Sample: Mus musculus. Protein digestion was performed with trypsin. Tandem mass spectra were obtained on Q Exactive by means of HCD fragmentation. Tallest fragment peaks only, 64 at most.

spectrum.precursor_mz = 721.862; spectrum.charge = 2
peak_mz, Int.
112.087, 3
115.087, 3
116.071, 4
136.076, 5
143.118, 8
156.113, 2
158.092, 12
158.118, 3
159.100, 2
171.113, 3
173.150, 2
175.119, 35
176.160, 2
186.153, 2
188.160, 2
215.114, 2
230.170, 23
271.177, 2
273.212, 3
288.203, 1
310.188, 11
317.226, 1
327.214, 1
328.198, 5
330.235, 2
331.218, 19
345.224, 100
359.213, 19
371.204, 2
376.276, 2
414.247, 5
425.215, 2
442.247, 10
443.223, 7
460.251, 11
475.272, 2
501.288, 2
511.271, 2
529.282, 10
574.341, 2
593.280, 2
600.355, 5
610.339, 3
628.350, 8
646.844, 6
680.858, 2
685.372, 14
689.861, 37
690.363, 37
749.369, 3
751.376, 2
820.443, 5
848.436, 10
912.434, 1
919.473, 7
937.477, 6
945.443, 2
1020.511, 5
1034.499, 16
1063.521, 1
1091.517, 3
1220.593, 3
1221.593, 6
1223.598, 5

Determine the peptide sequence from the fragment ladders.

Given a precursor m/z of 721.862 and a charge of 2+, the neutral mass equals 1441.709 Da.

The y-ion series, read from the C-terminus, with a start of 19.018 (water plus a proton):
y1 175.119: +156.101 = R
y2 288.203: +113.084 = L/I
y3 345.224: +57.021 = G
y4 460.251: +115.027 = a mass that would fit D
y 751.376: +291.125 = a gap (could be Q + Y, in either order)
y 937.477: +186.101 = a gap (could be S + V, in either order)
Between the last y ion and the whole peptide (MH+): 505.24 = a gap (could be E + M(+15.99), after taking off the terminal +229.16, in either order)

Start at 1.007 (a proton) and follow the b series from the N-terminus:
b1 359.213: +358.206 = E with the terminal +229.16
b3 593.280: +234.067 = a gap (could be M(+15.99) + S, in either order)
b 749.369: +156.089 = a gap (could be R, or G + V, in either order)
b 912.434: +163.065 = Y

From b 359.213, y 937.477 and the neutral mass: 147.03 = M(+15.99)
From b 593.280, y 937.477 and the neutral mass: 87.03 = S
From b 593.280, y 751.376 and the neutral mass: 99.07 = V
From b 749.369, y 751.376 and the neutral mass: 57.02 = G
From b 912.434, y 460.251 and the neutral mass: 71.04 = A

So far the sequence reads (+229.16)-EM(+15.99)SVGYA(115.027 Da)GLR, with masses in place of the unread parts. L = Leu or Ile.

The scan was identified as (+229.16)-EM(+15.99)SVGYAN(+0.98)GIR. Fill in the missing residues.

The gap of 115.027 is N(+0.98), calculated 115.027.
Calculated mass 1441.707 Da; observed 1441.709 Da.

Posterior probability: 99%
What each peak is:
immonium R-NH3: 112.09
immonium Y: 136.08
int GI-CO: 143.12
y1-NH3: 158.09
int GI: 171.11
y1: 175.12
intact tag: 230.17
y2-NH3: 271.18
y2: 288.20
y3-H2O: 327.21
y3-NH3: 328.20
a1: 331.22
y3: 345.22
b1: 359.21
b2-CH4SO: 442.25
y4-NH3: 443.22
y4: 460.25
b3-CH4SO: 529.28
b3: 593.28
b4-CH4SO: 628.35
b5-CH4SO: 685.37
parent-CH4SO 2+: 689.86
parent-CH4SO 2+ M+1: 690.36
b5: 749.37
y7: 751.38
b6-CH4SO: 848.44
b6: 912.43
b7-CH4SO: 919.47
y9: 937.48
y10-CH4SO: 1020.51
b8-CH4SO: 1034.50
b9-CH4SO: 1091.52